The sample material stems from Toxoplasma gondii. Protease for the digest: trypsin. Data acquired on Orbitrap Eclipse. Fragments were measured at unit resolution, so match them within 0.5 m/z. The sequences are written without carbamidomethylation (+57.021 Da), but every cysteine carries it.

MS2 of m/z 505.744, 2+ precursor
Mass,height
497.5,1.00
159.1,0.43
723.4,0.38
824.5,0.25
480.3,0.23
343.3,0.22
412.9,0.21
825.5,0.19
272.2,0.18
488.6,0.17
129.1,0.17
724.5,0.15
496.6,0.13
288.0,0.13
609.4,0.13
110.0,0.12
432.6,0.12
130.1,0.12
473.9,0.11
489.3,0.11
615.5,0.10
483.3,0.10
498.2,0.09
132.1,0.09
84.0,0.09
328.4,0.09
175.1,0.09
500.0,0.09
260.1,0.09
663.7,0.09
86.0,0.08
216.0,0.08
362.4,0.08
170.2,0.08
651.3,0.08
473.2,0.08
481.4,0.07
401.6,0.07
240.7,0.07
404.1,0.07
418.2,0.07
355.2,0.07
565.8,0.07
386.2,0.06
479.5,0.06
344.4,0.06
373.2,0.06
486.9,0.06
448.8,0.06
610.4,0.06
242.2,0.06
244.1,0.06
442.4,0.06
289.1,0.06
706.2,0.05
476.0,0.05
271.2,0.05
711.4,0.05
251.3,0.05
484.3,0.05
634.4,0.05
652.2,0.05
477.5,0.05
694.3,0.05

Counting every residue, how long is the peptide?
A total of 8 residues.

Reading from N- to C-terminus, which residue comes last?
R, arginine.

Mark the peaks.
* 175.1 = y1
* 272.2 = y2
* 343.3 = y3
* 480.3 = y4
* 240.7 = y4 2+
* 609.4 = y5
* 723.4 = y6
* 362.4 = y6 2+
* 824.5 = y7
* 412.9 = y7 2+
* 288.0 = b2
* 271.2 = b2-NH3
* 651.3 = b5-NH3
* 260.1 = a2
* 110.0 = imm(H)
* 481.4 = y4 isotope
* 610.4 = y5 isotope
* 724.5 = y6 isotope

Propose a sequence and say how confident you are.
{"WTNEHAPR": "99%"}